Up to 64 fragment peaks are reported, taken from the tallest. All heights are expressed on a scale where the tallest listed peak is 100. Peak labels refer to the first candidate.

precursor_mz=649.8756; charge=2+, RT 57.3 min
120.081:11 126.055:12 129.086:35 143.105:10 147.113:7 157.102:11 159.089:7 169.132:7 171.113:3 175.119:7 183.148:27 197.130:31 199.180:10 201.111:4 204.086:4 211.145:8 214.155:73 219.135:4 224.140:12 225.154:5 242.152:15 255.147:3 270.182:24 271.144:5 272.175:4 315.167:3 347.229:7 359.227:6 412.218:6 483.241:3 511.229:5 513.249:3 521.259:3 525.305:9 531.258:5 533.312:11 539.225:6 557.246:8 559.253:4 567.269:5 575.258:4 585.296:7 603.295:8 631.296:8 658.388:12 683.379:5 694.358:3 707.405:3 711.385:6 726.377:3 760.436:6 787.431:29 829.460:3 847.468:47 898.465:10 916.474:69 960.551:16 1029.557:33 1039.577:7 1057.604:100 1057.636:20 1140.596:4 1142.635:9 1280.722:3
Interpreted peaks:
1057.604,y9+
214.155,a2+
847.468,y7+
960.551,y8+
242.152,b2+
224.140,b2-H2O+
533.312,y4+
525.305,int(PISNL)
347.229,y3+
147.113,y1+
159.089,Imm-W
711.385,int(PISNLW)
412.218,int(PISN)
760.436,y6+
315.167,int(ISN)
829.460,y7-H2O+
Hits:
1) QIPISNLWSLK	99%
PTMs: none
Theoretical neutral mass: 1297.7394 Da
Precursor mass error: -2.1 ppm
Share of listed intensity explained: 39%
Measured neutral mass: 1297.737 Da

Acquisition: The protein sample was treated with trypsin for digestion.